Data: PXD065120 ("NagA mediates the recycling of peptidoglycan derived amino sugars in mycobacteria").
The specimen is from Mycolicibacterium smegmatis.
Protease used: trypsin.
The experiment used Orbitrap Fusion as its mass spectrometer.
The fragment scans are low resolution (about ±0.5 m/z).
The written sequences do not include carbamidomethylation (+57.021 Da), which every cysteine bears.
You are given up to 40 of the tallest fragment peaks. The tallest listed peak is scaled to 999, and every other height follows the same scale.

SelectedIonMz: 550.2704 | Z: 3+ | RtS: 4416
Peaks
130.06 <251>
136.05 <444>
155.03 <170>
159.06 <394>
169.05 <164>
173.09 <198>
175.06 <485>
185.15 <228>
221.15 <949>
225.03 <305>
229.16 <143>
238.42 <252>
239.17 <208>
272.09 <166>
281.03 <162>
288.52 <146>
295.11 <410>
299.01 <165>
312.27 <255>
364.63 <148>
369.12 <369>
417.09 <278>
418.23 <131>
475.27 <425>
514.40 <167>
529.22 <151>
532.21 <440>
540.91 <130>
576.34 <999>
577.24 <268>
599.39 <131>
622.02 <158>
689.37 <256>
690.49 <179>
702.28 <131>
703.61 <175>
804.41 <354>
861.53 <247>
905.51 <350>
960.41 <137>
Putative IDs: {"VPGFDDLTDITYHR": 0.99}
PTMs: none; Theoretical neutral mass: 1647.7893 Da; Intensity explained: 40%; Backbone bonds with an ion: 8 of 13; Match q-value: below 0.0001; Source protein: 1,4-dihydroxy-2-naphthoyl-CoA synthase (menB, A0QRD3); Protein's organism: Mycolicibacterium smegmatis; Observed mass: 1647.789 Da; Stretches of unproven order: V1-F4, D5-L7
Assignments: immonium Y at 136.05, y1 at 175.06, y3^2 at 238.42, y2 at 312.27, y10^3 at 417.09, y3 at 475.27, y4 at 576.34, y4 iso1 at 577.24, y5 at 689.37, y6 at 804.41, y7 at 905.51, b9 at 960.41